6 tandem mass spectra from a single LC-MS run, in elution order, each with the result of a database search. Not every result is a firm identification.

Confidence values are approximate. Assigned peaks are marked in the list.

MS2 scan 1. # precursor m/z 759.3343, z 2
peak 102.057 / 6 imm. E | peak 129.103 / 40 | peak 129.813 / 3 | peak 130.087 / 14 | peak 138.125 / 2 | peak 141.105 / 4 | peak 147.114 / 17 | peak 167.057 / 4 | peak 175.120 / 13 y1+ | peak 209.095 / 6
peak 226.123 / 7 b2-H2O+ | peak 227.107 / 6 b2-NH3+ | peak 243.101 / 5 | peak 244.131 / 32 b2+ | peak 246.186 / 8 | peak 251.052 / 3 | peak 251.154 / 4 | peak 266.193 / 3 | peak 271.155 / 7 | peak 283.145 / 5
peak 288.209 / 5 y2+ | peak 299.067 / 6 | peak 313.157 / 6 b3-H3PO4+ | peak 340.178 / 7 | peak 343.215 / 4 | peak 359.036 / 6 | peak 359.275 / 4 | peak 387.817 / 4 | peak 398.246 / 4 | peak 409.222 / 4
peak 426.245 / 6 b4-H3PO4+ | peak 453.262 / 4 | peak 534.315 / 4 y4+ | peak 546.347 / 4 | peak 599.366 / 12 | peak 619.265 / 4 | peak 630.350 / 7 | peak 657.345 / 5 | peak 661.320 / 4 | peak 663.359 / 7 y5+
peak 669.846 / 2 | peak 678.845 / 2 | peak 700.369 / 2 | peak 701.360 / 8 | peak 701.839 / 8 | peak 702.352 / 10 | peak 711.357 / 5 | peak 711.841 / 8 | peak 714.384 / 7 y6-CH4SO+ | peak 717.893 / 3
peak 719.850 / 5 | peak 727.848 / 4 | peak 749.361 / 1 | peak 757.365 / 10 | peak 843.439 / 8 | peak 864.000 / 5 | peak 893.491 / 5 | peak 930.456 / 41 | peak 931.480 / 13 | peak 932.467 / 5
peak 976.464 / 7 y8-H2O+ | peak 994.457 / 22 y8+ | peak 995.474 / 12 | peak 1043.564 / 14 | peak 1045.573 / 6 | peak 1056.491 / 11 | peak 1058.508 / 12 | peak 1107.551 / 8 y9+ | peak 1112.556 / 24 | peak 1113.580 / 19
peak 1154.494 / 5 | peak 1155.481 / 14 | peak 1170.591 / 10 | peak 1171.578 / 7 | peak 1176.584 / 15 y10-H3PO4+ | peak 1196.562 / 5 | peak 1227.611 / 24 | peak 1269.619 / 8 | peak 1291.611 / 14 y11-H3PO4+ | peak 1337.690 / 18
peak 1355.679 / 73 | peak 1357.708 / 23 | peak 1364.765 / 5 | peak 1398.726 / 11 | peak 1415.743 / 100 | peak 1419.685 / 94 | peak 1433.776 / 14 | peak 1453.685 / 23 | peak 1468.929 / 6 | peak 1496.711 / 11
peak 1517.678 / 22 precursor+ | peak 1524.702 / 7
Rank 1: KDS(+79.97)ISEDEM(+15.99)VLR (fairly high, 90%)
Measured neutral mass: 1516.654 Da

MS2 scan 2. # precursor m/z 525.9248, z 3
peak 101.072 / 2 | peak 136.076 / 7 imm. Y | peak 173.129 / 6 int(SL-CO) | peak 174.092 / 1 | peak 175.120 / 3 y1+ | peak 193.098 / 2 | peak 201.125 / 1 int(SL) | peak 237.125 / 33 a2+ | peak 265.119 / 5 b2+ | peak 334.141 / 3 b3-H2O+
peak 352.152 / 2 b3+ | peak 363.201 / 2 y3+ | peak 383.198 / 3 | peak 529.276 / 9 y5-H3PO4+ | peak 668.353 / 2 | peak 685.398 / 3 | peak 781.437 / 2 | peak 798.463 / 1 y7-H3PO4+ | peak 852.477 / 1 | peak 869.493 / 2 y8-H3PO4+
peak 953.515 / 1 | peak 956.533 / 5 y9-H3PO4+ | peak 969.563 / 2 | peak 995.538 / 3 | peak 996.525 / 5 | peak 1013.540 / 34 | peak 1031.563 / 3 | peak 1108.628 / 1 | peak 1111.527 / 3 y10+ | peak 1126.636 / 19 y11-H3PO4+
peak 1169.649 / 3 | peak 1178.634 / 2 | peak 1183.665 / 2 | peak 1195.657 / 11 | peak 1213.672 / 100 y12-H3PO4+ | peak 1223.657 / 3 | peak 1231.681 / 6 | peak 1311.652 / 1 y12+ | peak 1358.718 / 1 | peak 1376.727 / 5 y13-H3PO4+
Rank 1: TYSLGSALRPS(+79.97)TSR (fairly high, 90%)
Measured neutral mass: 1574.753 Da

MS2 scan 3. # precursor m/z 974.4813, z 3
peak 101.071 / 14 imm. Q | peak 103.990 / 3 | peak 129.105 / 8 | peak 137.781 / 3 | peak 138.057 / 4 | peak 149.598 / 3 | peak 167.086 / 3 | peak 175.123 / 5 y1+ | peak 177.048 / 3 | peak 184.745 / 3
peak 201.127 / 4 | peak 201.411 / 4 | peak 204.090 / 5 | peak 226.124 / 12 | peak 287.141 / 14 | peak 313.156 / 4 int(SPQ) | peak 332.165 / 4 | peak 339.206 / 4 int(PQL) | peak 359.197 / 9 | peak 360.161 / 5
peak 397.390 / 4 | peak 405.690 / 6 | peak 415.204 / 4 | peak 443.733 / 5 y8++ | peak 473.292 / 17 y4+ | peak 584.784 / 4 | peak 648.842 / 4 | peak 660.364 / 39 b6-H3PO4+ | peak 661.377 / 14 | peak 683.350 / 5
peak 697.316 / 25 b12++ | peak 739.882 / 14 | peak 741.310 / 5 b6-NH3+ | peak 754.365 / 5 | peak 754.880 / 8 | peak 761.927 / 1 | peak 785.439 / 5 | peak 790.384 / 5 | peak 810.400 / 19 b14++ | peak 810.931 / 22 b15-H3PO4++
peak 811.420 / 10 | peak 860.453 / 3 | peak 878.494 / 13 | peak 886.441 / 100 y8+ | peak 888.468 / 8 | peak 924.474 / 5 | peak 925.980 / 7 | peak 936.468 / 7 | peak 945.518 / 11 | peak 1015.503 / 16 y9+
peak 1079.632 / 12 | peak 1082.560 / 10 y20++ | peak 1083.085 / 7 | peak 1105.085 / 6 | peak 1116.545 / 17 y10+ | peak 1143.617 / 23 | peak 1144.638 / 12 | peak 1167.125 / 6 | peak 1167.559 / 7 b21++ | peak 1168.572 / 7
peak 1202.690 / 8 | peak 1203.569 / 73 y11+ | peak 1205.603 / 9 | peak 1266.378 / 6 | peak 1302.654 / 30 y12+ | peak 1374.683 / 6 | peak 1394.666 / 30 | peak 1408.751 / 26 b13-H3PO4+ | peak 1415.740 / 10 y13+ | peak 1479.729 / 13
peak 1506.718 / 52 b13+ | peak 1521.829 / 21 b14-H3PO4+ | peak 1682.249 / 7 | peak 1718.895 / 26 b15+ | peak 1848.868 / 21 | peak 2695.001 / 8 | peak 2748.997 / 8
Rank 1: VPTRHS(+79.97)PPESPQLLVSTEPNSDAVQR (medium, 75%); else VPT(+79.97)RHSPPESPQLLVSTEPNSDAVQR (very low, 10%)
Same sequence; the site is what is uncertain.
Measured neutral mass: 2920.422 Da

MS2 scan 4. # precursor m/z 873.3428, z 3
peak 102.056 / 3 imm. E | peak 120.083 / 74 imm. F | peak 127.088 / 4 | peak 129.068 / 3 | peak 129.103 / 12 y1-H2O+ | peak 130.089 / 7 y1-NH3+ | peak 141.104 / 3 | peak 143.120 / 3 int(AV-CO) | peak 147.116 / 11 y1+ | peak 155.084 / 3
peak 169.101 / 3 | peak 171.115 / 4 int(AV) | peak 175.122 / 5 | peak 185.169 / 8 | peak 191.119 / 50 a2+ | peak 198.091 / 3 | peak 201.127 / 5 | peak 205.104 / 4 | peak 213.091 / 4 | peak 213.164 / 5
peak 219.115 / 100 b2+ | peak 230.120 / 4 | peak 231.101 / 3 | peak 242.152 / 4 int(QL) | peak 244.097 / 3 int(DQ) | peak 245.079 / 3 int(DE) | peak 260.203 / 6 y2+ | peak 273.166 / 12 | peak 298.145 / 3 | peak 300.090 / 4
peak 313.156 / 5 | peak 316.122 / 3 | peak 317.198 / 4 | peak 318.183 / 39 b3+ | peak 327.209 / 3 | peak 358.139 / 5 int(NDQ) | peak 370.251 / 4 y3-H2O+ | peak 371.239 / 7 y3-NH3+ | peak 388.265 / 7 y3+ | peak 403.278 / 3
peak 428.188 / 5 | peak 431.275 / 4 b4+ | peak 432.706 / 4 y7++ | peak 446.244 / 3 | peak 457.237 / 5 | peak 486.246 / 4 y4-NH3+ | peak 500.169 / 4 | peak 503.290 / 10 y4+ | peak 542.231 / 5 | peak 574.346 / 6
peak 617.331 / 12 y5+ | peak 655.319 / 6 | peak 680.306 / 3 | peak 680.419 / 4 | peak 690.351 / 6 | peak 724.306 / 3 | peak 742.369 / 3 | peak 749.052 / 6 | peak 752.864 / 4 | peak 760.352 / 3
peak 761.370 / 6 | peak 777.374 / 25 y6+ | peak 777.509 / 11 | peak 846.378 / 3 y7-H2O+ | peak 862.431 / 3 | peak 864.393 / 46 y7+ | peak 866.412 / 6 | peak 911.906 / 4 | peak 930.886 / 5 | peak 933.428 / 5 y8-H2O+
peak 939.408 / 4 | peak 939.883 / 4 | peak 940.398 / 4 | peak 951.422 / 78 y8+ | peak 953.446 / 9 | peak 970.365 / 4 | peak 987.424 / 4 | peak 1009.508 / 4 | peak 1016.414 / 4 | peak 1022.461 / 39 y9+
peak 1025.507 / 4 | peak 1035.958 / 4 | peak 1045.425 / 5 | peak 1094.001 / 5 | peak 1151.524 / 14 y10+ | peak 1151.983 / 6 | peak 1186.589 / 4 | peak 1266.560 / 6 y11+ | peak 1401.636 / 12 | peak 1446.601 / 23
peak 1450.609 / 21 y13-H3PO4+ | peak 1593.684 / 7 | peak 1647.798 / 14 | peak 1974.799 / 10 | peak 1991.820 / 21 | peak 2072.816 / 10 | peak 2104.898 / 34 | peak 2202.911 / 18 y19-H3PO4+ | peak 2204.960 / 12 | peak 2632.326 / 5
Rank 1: FAVLNDS(+79.97)DKS(+79.97)DDEASSC(+57.02)NDQLK (fairly high, 90%)
Measured neutral mass: 2617.007 Da

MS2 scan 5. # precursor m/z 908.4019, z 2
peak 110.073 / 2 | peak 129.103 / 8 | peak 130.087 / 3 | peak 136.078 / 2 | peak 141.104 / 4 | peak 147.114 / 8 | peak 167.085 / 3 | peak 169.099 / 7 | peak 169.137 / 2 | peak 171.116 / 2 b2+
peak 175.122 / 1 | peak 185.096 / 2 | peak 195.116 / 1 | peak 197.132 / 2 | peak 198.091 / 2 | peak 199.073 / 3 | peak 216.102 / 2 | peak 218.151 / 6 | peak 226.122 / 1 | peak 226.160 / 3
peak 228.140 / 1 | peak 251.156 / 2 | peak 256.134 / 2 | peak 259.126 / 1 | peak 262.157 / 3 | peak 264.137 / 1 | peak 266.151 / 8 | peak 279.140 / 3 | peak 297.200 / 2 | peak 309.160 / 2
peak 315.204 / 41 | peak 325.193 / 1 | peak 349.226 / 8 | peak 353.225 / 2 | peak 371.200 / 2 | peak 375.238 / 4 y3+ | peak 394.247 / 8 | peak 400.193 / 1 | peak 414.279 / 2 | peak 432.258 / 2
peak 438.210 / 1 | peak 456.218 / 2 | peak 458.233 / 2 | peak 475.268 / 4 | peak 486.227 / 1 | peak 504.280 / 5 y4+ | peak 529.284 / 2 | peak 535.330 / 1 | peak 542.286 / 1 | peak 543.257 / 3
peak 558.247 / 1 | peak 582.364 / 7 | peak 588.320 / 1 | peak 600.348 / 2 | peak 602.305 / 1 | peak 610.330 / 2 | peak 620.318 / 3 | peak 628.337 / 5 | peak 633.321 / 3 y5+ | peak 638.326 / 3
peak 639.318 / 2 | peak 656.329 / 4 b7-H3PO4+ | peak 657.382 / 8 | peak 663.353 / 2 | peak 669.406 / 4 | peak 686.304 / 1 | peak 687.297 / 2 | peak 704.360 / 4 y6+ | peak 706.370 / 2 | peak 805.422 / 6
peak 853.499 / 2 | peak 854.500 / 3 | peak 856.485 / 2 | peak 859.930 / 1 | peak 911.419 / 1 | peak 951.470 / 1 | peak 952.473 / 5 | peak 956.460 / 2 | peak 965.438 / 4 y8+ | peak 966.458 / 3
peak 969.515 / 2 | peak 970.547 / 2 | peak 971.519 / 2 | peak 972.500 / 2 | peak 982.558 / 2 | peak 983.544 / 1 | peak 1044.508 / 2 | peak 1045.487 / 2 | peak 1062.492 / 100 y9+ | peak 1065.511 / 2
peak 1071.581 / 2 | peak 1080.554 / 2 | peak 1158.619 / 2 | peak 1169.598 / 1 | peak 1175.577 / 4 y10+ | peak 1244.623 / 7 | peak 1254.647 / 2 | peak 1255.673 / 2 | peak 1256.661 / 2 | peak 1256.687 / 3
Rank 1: LGSSES(+79.97)LPC(+57.02)TAEELSR (low, 60%); else LGSS(+79.97)ESLPC(+57.02)TAEELSR (very low, 25%); else LGS(+79.97)SESLPC(+57.02)TAEELSR (very low, 10%)
Same sequence; the site is what is uncertain.
Measured neutral mass: 1814.789 Da

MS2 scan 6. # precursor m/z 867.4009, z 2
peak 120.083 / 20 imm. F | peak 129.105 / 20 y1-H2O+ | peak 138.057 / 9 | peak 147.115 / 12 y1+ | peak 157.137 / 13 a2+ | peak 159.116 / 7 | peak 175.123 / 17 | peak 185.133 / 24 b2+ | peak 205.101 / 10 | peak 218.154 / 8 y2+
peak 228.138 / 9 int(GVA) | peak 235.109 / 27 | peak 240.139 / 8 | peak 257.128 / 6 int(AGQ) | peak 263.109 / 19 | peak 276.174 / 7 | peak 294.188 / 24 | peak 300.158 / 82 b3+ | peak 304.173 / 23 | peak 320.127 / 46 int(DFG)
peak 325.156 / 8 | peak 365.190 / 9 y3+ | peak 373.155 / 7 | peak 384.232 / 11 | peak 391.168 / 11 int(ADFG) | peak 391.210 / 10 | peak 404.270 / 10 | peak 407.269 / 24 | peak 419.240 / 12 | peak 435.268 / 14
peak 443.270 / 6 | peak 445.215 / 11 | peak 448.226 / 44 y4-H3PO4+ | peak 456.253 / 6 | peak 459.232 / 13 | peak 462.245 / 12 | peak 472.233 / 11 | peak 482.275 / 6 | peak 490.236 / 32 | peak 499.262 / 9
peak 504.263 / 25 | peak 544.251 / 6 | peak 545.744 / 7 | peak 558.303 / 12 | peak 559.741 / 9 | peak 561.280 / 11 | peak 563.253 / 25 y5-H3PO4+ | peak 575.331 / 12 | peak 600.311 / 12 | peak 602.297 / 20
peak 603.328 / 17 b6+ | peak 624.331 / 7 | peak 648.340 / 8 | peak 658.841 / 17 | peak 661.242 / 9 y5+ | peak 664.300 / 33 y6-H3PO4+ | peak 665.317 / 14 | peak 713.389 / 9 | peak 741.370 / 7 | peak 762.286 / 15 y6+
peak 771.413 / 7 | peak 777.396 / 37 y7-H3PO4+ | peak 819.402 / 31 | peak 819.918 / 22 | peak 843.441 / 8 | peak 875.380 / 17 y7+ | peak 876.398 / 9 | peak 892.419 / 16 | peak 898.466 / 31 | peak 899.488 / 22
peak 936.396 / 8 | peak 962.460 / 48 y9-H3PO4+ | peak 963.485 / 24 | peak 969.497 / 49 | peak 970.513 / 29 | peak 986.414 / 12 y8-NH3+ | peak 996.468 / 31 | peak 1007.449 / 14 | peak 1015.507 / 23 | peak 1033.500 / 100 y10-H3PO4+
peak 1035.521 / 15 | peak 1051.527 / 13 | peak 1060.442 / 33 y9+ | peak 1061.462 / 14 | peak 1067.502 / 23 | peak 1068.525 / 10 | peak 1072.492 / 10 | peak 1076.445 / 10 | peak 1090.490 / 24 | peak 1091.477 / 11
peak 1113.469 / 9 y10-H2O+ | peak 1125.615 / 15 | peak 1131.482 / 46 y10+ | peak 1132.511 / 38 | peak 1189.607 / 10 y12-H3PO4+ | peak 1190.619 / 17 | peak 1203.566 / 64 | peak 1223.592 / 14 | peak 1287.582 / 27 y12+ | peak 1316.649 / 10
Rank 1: LADFGVAGQLTDT(+79.97)M(+15.99)AK (high, 99%)
Measured neutral mass: 1732.787 Da

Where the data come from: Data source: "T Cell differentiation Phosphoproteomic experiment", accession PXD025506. The origin of the sample is Mus musculus. Sample details: strain: D10.G4.1 T cell line; material: CD4+ T cells; time: 10 min; medium: RPMI 1640 with 10% fetal bovine serum and IL-2; extract: Fe-NTA phosphopeptide enrichment of tryptic digest. Protease: trypsin. Instrument for these spectra: Q Exactive HF.